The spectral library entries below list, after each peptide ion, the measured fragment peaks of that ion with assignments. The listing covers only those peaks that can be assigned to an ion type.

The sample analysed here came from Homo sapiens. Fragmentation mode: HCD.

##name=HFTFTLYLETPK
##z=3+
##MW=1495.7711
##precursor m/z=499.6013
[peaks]
110.072,"255" imm. H
120.082,"192" imm. F
129.103,"110" y1-H2O
130.088,"49" y1-NH3
136.077,"999" imm. Y
147.114,"140" y1
187.146,"38" internal TL-CO
197.130,"11" internal TL-H2O
215.141,"70" internal TL
221.131,"48" internal FT-CO
226.157,"164" y2-H2O
227.141,"19" y2-NH3
231.116,"20" internal FT-H2O
243.136,"90" internal LE
244.167,"915" y2
249.125,"55" internal FT
249.162,"314" internal LY-CO
257.142,"258" a2
277.157,"165" internal LY
285.137,"727" b2
308.650,"75" b5-H2O 2+
326.174,"19" internal LET-H2O
327.205,"17" y3-H2O
344.187,"18" internal LET
345.216,"310" y3
368.174,"86" b3-H2O
375.709,"42" y6 2+
386.185,"248" b3
406.199,"61" internal YLE
456.249,"225" y4-H2O
474.260,"281" y4
497.240,"14" internal FTFT
505.262,"42" a4
507.249,"58" internal YLET
515.246,"121" b4-H2O
533.254,"161" b4
569.332,"100" y5-H2O
587.344,"638" y5
606.309,"66" a5
616.293,"562" b5-H2O
634.302,"299" b5
719.392,"60" a6
729.377,"196" b6-H2O
732.395,"70" y6-H2O
747.386,"214" b6
750.408,"677" y6
863.493,"84" y7
892.433,"12" b7-H2O
910.454,"39" b7
$$$$
Estimated confidence: 0.99

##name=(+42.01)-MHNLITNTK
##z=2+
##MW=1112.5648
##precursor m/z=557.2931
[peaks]
110.072,"999" imm. H
129.103,"247" y1-H2O
130.087,"131" y1-NH3
146.064,"38" a1
147.114,"139" y1
198.089,"18" internal TN-H2O
200.140,"53" internal NL-CO
215.140,"33" internal IT
216.099,"99" internal TN
224.116,"12" internal HN-CO
228.136,"73" internal NL
230.151,"93" y2-H2O
248.162,"215" y2
252.111,"337" internal HN
293.109,"94" b2-H2O
299.135,"11" internal TNT-H2O
311.119,"447" b2
311.173,"16" internal ITN-H2O
317.150,"58" internal TNT
329.185,"30" internal ITN
341.220,"90" internal NLI
344.195,"47" y3-H2O
345.179,"110" y3-NH3
362.206,"151" y3
365.194,"72" internal HNL
397.168,"70" a3
407.151,"57" b3-H2O
425.163,"519" b3
430.233,"29" internal ITNT
442.270,"27" internal NLIT
445.245,"65" y4-H2O
446.226,"88" y4-NH3
461.764,"15" y8-H2O 2+
462.254,"87" y8-NH3 2+
463.254,"377" y4
470.767,"201" y8 2+
478.283,"64" internal HNLI
510.252,"90" a4
520.238,"61" b4-H2O
538.247,"438" b4
548.289,"52" parent-H2O 2+
576.338,"238" y5
633.322,"30" b5-H2O
634.312,"15" b5-NH3
651.334,"98" b5
671.413,"32" y6-H2O
689.425,"223" y6
734.370,"79" b6-H2O
752.384,"11" b6
785.454,"41" y7-H2O
786.442,"107" y7-NH3
803.468,"354" y7
848.416,"11" b7-H2O
866.416,"12" b7
940.522,"37" y8
$$$$
Estimated confidence: 0.99

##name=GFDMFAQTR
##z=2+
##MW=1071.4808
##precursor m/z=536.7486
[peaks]
120.081,"534" imm. F
175.119,"134" y1
177.102,"903" a2
205.097,"366" b2
219.080,"37" internal DM-CO
247.075,"38" internal DM
251.122,"28" internal MF-CO
259.141,"41" y2-NH3
263.103,"81" internal FD
276.166,"100" y2
279.117,"22" internal MF
320.124,"604" b3
387.197,"34" y3-NH3
394.143,"24" internal FDM
404.225,"136" y3
458.235,"33" y4-NH3
475.262,"612" y4
622.330,"999" y5
753.372,"524" y6
868.398,"841" y7
$$$$
Estimated confidence: 0.99

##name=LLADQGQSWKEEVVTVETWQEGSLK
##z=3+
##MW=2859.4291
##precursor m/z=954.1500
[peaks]
129.102,"79" y1-H2O
147.113,"89" y1
159.092,"94" imm. W
173.128,"222" internal VT-CO
183.112,"58" internal VT-H2O
199.180,"581" a2
201.124,"170" internal VT
227.175,"472" b2
229.118,"59" internal EV
244.092,"43" internal DQ
259.090,"64" internal EE
298.212,"181" b3
300.153,"48" internal LAD
315.129,"77" internal ADQ
330.165,"61" internal TVE
404.247,"283" y4
413.242,"88" b4
486.254,"174" internal KEEV
530.748,"48" y9-NH3 2+
533.289,"175" y5
541.297,"100" b5
628.812,"73" b11 2+
644.320,"82" y6-NH3
661.352,"264" y6
684.322,"69" b12-H2O 2+
688.851,"52" y12 2+
693.338,"314" b12 2+
709.349,"71" b7-NH3
726.373,"75" b7
742.869,"233" b13 2+
792.402,"66" b14 2+
833.927,"149" b15-H2O 2+
847.427,"447" y7
948.477,"720" y8
999.488,"179" b9
1059.503,"71" y9-H2O
1077.516,"999" y9
1127.583,"64" b10
1176.581,"398" y10
1260.626,"66" y11-NH3
1277.636,"723" y11
1317.630,"79" y23 2+
1318.127,"208" y23 2+ isotope
1376.712,"306" y12
1385.662,"77" b12
1484.741,"68" b13
$$$$
Estimated confidence: 0.99